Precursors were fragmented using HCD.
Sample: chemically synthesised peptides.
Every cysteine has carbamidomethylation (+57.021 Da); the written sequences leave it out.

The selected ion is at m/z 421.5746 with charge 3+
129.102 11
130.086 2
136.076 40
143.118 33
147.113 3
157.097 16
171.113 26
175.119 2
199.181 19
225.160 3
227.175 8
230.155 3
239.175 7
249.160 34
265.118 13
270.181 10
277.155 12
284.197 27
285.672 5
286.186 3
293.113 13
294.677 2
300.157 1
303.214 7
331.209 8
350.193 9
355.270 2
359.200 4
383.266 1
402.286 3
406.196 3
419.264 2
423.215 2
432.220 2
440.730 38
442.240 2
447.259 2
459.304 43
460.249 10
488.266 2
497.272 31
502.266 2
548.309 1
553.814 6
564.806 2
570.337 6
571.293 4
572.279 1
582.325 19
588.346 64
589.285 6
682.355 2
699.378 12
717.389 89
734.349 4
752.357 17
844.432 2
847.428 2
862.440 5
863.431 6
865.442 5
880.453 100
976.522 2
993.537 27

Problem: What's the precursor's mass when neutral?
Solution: 1261.702 Da, from (m/z − 1.00728) × 3.

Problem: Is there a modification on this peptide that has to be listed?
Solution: The answer is no.

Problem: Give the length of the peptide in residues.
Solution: Number of residues: 11.

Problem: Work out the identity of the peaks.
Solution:
m/z 147.113: y1
m/z 303.214: y2
m/z 402.286: y3
m/z 459.304: y4
m/z 230.155: y4++
m/z 588.346: y5
m/z 294.677: y5++
m/z 717.389: y6
m/z 359.200: y6++
m/z 880.453: y7
m/z 440.730: y7++
m/z 993.537: y8
m/z 497.272: y8++
m/z 553.814: y9++
m/z 582.325: y10++
m/z 157.097: b2
m/z 270.181: b3
m/z 383.266: b4
m/z 130.086: y1-NH3
m/z 286.186: y2-NH3
m/z 570.337: y5-H2O
m/z 285.672: y5-H2O++
m/z 699.378: y6-H2O
m/z 350.193: y6-H2O++
m/z 862.440: y7-H2O
m/z 863.431: y7-NH3
m/z 432.220: y7-NH3++
m/z 488.266: y8-H2O++
m/z 129.102: a2
m/z 355.270: a4
m/z 143.118: int. GL-CO
m/z 171.113: int. GL
m/z 199.181: int. LL-CO
m/z 227.175: int. LL
m/z 249.160: int. LY-CO
m/z 265.118: int. YE-CO
m/z 277.155: int. LY
m/z 284.197: int. GLL
m/z 293.113: int. YE
m/z 406.196: int. LYE
m/z 442.240: int. EGVR
m/z 447.259: int. GLLY
m/z 136.076: imm(Y)

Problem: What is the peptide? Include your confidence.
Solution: VGLLYEEGVRK
Assignment confidence: 99%